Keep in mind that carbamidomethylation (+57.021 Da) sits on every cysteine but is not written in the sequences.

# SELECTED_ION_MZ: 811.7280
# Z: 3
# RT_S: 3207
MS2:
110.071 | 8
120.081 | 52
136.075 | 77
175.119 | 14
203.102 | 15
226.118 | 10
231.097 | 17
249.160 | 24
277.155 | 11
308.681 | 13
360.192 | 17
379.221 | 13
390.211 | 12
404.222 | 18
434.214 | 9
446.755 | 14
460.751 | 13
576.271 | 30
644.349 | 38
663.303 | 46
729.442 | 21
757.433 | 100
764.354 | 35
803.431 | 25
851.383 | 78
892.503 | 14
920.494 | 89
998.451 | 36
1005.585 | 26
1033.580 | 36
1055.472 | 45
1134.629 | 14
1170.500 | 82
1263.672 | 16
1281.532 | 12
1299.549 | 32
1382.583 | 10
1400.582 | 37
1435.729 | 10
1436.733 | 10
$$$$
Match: YRNPLIYITEN[+0.9840]GFSTSGDQTR, 0.99
Modifications: deamidation on N11 | Molecular formula: C106H161N29O37 | Theoretical neutral mass: 2432.1608 Da | Precursor mass error: +0.6 ppm | Bond coverage: 15 of 20 | Neutral mass: 2432.162 Da | Order taken from the database: Y1-N3, P4-L5, G17-D18, Q19-T20
Interpreted peaks: 120.081 Imm-F, 136.075 Imm-Y, 175.119 y1, 203.102 internal TE-CO, 231.097 internal TE, 249.160 internal IY-CO, 277.155 internal IY, 379.221 b6 2+, 404.222 y3, 434.214 b3, 460.751 b7 2+, 576.271 y5, 644.349 b5, 663.303 y6, 729.442 a6, 757.433 b6, 764.354 y7, 851.383 y8, 892.503 a7, 920.494 b7, 998.451 y9, 1005.585 a8, 1033.580 b8, 1055.472 y10, 1134.629 b9, 1170.500 y11, 1263.672 b10, 1281.532 y12-H2O, 1299.549 y12, 1382.583 y13-H2O, 1400.582 y13, 1435.729 b12, 1436.733 b12 isotope

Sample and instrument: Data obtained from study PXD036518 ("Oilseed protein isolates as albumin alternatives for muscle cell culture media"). The sample: organism: Brassica napus; material: rapeseed protein isolate; extract: alkaline extraction, acid precipitation, soluble at pH 7.2, ultrafiltration 3 kDa. The enzyme used for digestion was trypsin. The fragmentation method was HCD, and the measurements were made on Orbitrap Exploris 480.